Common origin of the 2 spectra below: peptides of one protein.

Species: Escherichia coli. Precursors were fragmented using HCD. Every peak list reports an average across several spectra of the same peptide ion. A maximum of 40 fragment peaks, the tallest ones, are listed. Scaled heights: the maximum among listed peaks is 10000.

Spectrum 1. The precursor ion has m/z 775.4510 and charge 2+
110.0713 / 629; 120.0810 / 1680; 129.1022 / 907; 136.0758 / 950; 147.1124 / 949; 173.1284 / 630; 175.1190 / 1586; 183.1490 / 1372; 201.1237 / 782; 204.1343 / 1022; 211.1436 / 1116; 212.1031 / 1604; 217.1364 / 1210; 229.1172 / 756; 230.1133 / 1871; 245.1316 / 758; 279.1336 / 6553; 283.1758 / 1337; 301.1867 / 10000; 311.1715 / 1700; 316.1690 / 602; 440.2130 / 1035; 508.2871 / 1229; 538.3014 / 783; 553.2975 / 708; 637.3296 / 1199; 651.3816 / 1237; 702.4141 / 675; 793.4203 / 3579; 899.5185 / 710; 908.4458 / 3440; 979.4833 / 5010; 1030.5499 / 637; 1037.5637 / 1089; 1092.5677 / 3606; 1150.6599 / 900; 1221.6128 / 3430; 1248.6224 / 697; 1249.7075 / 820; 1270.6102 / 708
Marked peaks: 129.1022 (y1-H2O) | 147.1124 (y1) | 183.1490 (a2) | 204.1343 (y2) | 211.1436 (b2) | 283.1758 (y3-H2O) | 301.1867 (y3) | 538.3014 (b5) | 651.3816 (b6) | 899.5185 (y9) | 1037.5637 (b10) | 1249.7075 (b12)
Match: PLAQQILSGELVPGK
Confidence in the match: 0.99

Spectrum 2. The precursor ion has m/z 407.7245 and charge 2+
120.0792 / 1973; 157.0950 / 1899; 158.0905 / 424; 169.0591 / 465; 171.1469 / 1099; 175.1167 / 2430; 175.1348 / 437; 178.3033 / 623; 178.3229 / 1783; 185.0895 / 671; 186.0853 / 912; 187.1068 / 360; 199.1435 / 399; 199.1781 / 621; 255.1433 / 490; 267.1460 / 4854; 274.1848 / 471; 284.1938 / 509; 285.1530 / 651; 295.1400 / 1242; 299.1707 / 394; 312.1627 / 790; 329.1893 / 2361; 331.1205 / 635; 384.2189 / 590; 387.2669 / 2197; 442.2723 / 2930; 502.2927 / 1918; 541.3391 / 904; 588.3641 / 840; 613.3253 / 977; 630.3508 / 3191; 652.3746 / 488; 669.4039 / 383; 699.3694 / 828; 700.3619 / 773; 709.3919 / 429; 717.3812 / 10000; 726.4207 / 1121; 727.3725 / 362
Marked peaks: 157.0950 (a2) | 158.0905 (y1-NH3) | 175.1167 (y1) | 185.0895 (b2) | 274.1848 (y2) | 285.1530 (a3) | 295.1400 (b3-H2O) | 331.1205 (int. SQD) | 387.2669 (y3) | 502.2927 (y4) | 613.3253 (y5-NH3) | 630.3508 (y5) | 699.3694 (y6-H2O) | 700.3619 (y6-NH3) | 717.3812 (y6)
Match: PSQDLVR
Confidence in the match: 0.99

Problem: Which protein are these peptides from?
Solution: Chaperone protein ClpB (clpB, P63284).

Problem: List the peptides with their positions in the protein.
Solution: PSQDLVR (83-89), PLAQQILSGELVPGK (828-842).

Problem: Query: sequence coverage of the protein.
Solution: Sequence coverage: 22/857 residues, 3%.